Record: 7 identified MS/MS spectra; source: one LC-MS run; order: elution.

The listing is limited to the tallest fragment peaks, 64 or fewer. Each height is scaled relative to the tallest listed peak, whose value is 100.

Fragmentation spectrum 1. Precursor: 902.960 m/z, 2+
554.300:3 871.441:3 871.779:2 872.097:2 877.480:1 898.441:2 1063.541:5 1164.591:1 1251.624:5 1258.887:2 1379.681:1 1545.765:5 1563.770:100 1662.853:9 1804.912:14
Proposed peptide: AAVPSGASTGEFEALELR
Match confidence: 90%
Could also be: nothing close
Calculated mass: 1803.9003 Da
Matched intensity: 88%
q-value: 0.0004
Identified fragments: 877.480 [y7]; 1063.541 [y9 +GE]; 1164.591 [y10 +T]; 1251.624 [y11 +S]; 1379.681 [y13 +GA]; 1563.770 [y15 +PS]; 554.300 [b7]; 1545.765 [y15-18]; 1804.912 [p]

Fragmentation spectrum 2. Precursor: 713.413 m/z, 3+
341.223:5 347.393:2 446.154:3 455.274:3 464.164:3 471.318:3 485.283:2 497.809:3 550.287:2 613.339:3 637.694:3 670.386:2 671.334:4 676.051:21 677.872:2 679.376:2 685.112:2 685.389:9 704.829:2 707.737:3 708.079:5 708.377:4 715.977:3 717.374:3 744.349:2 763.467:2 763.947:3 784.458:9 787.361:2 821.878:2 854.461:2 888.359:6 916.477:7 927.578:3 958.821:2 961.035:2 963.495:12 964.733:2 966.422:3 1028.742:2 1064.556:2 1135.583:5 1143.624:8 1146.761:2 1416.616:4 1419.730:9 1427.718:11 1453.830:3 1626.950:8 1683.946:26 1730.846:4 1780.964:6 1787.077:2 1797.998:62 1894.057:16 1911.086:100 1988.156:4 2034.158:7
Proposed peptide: NILNGTVFREPIVISNVPR
Match confidence: 99%
Could also be: nothing close
Calculated mass: 2137.2008 Da
Matched intensity: 59%
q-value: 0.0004
Identified fragments: 485.283 [y4]; 685.389 [y6 +IS]; 784.458 [y7 +V]; 497.809 [y9^2 +PI]; 1626.950 [y14]; 1683.946 [y15 +G]; 1797.998 [y16 +N]; 1911.086 [y17 +L]; 341.223 [b3 +NIL]; 613.339 [b6 +NGT]; 677.872 [b12^2]; 1453.830 [b13 +V]; 1780.964 [y16-17]; 1894.057 [y17-17]; 707.737 [p-17^3]

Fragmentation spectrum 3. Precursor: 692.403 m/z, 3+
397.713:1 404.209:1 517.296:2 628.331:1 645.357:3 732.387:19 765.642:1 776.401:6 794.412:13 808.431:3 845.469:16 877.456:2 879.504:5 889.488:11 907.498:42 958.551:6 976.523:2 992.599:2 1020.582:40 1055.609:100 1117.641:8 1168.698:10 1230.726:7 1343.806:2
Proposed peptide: VIGGHAGTTILPLLSQLEGAK
Match confidence: 90%
Could also be: nothing close
Calculated mass: 2074.1786 Da
Matched intensity: 97%
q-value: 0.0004
Identified fragments: 404.209 [y4]; 517.296 [y5 +L]; 645.357 [y6 +Q]; 732.387 [y7 +S]; 845.469 [y8 +L]; 958.551 [y9 +L]; 1055.609 [y10 +P]; 1168.698 [y11 +L]; 794.412 [b9]; 397.713 [b9^2]; 907.498 [b10 +I]; 1020.582 [b11 +L]; 1117.641 [b12 +P]; 1230.726 [b13 +L]; 1343.806 [b14 +L]; 628.331 [y6-17]; 776.401 [b9-18]; 889.488 [b10-18]; 879.504 [a10]

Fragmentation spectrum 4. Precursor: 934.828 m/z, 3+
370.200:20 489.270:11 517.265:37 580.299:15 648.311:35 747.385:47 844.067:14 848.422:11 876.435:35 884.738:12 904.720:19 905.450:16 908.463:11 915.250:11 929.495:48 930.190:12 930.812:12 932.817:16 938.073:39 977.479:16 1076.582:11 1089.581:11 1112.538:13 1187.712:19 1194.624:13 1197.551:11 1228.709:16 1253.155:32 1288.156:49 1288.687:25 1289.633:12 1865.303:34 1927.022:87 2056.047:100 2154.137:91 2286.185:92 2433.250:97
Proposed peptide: NIAAFMVEPIQGEAGVVVPDEGYLKR
Match confidence: 90%
Could also be: nothing close
Calculated mass: 2801.4422 Da
Matched intensity: 48%
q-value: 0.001
Identified fragments: 1076.582 [y9]; 1927.022 [y18]; 2056.047 [y19 +E]; 2286.185 [y21 +MV]; 2433.250 [y22 +F]; 1288.156 [y24^2 +AA]; 648.311 [b6]; 747.385 [b7 +V]; 876.435 [b8 +E]

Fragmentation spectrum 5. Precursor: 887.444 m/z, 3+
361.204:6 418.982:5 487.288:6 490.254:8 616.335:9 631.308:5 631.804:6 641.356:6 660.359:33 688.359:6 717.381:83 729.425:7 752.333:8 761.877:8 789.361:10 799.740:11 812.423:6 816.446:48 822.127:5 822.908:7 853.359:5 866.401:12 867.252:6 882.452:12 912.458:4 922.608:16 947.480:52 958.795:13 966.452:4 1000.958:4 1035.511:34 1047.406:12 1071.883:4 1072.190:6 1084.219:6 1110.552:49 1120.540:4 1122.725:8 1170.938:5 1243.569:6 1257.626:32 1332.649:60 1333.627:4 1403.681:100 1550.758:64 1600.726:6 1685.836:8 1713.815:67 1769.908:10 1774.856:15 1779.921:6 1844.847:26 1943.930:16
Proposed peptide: AILAGEHDDLPEAAFYMVGGIEDVK
Match confidence: 90%
Could also be: nothing close
Calculated mass: 2659.2840 Da
Matched intensity: 72%
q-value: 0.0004
Identified fragments: 361.204 [y3 +DVK]; 490.254 [y4 +E]; 660.359 [y6 +GI]; 717.381 [y7 +G]; 816.446 [y8 +V]; 947.480 [y9 +M]; 1110.552 [y10 +Y]; 1257.626 [y11 +F]; 1035.511 [b10]; 631.308 [b12^2 +PE]; 1332.649 [b13 +A]; 1403.681 [b14 +A]; 1550.758 [b15 +F]; 1713.815 [b16 +Y]; 1844.847 [b17 +M]; 1943.930 [b18 +V]; 1000.958 [b19^2 +G]; 631.804 [b12^2 13C]

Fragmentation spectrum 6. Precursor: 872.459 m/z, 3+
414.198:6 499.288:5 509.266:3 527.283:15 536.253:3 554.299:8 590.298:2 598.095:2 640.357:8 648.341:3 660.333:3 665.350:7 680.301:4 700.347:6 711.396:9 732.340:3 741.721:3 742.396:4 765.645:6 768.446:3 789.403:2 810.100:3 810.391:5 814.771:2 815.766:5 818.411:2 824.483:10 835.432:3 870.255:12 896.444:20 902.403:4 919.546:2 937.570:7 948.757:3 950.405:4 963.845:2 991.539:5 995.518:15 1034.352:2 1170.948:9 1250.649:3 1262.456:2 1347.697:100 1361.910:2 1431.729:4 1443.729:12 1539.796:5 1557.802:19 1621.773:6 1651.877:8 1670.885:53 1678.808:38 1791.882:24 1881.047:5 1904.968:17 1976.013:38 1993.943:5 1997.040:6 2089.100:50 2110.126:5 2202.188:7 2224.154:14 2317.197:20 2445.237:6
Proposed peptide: GLQDIIAILGMDELSEDDKLTVAR
Match confidence: 90%
Could also be: nothing close
Calculated mass: 2614.3524 Da
Matched intensity: 44%
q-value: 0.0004
Identified fragments: 1621.773 [y14]; 1678.808 [y15 +G]; 1791.882 [y16 +L]; 896.444 [y16^2]; 1904.968 [y17 +I]; 1976.013 [y18 +A]; 2089.100 [y19 +I]; 2202.188 [y20 +I]; 2317.197 [y21 +D]; 2445.237 [y22 +Q]; 414.198 [b4]; 527.283 [b5 +I]; 640.357 [b6 +I]; 711.396 [b7 +A]; 824.483 [b8 +I]; 937.570 [b9 +L]; 509.266 [b5-18]; 919.546 [b9-18]; 499.288 [a5]

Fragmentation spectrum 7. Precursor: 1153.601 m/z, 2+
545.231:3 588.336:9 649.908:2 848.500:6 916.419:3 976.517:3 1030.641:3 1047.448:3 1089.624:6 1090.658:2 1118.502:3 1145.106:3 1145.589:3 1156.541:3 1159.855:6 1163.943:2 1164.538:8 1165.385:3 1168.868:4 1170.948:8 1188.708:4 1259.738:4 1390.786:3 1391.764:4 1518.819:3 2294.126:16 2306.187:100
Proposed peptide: VAMQDATAQMAVLQFISSGLPK
Match confidence: 90%
Could also be: nothing close
Calculated mass: 2305.1810 Da
Matched intensity: 69%
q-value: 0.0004
Identified fragments: 588.336 [y6]; 848.500 [y8 +FI]; 1089.624 [y10 +LQ]; 1188.708 [y11 +V]; 1259.738 [y12 +A]; 1390.786 [y13 +M]; 1518.819 [y14 +Q]; 545.231 [b5]; 916.419 [b9]; 1047.448 [b10 +M]; 1118.502 [b11 +A]; 1145.106 [p-17^2]; 2306.187 [p]

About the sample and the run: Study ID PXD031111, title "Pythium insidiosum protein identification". The sample analysed here came from Pythium sp. PV So7. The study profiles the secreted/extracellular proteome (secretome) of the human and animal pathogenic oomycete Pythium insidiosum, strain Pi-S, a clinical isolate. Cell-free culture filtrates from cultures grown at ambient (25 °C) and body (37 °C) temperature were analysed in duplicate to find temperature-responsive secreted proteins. Conditions of this sample: strain: Pi-S; material: cell-free culture filtrate; medium: Sabouraud dextrose broth; time: 7 days; treatment: 37 °C (body temperature). The digest was prepared with trypsin. These spectra were measured on Bruker Daltonics micrOTOF series.